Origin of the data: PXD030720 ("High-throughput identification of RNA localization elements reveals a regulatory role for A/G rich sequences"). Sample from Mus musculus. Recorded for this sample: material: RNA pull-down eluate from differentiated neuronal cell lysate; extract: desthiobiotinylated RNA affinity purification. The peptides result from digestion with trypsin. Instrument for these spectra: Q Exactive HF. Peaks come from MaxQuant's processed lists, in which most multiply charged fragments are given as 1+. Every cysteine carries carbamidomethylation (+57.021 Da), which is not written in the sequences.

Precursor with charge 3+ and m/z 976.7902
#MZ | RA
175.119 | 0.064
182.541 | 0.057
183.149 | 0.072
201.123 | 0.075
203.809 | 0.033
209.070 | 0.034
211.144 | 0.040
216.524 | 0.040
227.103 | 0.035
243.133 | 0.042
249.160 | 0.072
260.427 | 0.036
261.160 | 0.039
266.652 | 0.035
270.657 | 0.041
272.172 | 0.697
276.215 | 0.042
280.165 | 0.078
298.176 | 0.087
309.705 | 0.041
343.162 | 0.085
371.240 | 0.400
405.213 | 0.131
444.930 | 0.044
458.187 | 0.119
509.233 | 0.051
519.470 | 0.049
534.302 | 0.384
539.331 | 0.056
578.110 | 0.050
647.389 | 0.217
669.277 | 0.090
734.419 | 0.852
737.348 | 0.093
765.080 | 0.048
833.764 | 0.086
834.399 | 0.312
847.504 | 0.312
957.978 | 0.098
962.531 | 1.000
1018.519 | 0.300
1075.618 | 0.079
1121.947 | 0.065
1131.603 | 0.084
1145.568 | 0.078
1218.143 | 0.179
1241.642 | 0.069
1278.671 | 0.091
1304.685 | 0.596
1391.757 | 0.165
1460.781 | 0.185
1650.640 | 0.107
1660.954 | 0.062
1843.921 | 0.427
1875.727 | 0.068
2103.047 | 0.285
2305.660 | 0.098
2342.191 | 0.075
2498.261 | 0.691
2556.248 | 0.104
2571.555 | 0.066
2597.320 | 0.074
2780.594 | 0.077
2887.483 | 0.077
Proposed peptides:
1) YIQGTGGDEVDDSMGVNDIDISLYVPR [90%]
Chemical formula: C125H194N32O47S
Mass error: -0.2 ppm
Matched intensity: 51%
Cleavages seen: 12 of 26
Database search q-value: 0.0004
Protein match: Zinc finger CCCH domain-containing protein 15 (Zc3h15, Q3TIV5)
Location: 314-340
Protein's organism: Mus musculus
Measured neutral mass: 2927.349 Da
Stretches of unproven order: Y1-Q3, G4-M14, G15-V16, N17-D18
Labelled peaks:
- 175.119: y1
- 272.172: y2
- 371.240: y3
- 534.302: y4
- 647.389: y5
- 734.419: y6
- 847.504: y7
- 962.531: y8
- 1075.618: y9
- 1304.685: y11
- 1460.781: y13
- 405.213: b3
- 249.160: a2
- 201.123: internal-IS
- 343.162: internal-NDI
- 458.187: internal-NDID